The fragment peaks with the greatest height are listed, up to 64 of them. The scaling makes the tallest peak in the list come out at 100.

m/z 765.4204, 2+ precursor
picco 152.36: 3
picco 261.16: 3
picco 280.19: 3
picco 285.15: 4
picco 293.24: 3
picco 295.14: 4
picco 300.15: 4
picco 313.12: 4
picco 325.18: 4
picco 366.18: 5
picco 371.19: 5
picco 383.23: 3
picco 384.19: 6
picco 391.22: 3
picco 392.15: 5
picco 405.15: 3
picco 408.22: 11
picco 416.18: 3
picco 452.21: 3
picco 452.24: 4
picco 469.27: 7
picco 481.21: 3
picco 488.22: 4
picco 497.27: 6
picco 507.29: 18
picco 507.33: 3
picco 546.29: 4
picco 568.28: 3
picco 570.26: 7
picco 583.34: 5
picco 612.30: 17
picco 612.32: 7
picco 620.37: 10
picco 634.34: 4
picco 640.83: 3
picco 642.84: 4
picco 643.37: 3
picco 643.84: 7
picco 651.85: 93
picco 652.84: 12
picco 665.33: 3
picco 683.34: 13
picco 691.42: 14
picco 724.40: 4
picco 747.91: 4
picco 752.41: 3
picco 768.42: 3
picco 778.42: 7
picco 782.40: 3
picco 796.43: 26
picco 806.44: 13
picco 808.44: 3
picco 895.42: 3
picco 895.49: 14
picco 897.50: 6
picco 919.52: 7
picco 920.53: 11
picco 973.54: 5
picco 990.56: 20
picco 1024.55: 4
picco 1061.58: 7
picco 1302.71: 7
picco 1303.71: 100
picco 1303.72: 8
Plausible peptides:
1. NLPGSAALDAIVFNK, confident, 99%
Calculated monoisotopic mass: 1528.8249 Da; Precursor mass error: +0.9 ppm; Intensity explained: 40%; Bonds covered: 10 of 14; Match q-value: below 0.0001; Protein match: Long-chain-fatty-acid--CoA ligase 2 (lcf2, Q9P7D7); Residues: 387-401; Organism: Schizosaccharomyces pombe; Neutral mass: 1528.826 Da; Order not shown by the fragments: N1-L2, G4-A6, N14-K15
Assignments: 261.16 -> y2, 408.22 -> y3, 507.29 -> y4, 620.37 -> y5, 691.42 -> y6, 806.44 -> y7, 919.52 -> y8, 990.56 -> y9, 1302.71 -> y13, 651.85 -> y13++, 325.18 -> b3, 724.40 -> b8, 973.54 -> y9-NH3, 642.84 -> y13-H2O++, 452.21 -> b5-NH3, 300.15 -> int. ALD, 371.19 -> int. AALD, 497.27 -> int. PGSAAL, 1303.72 -> y13 13C

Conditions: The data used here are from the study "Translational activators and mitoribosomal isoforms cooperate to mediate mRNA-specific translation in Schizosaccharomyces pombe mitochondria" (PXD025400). Species of origin: Schizosaccharomyces pombe 927. Sample details: material: mitochondria; extract: anti-cMyc immunoprecipitate. Digestion: trypsin. The mass spectrometer used for acquisition was timsTOF Pro.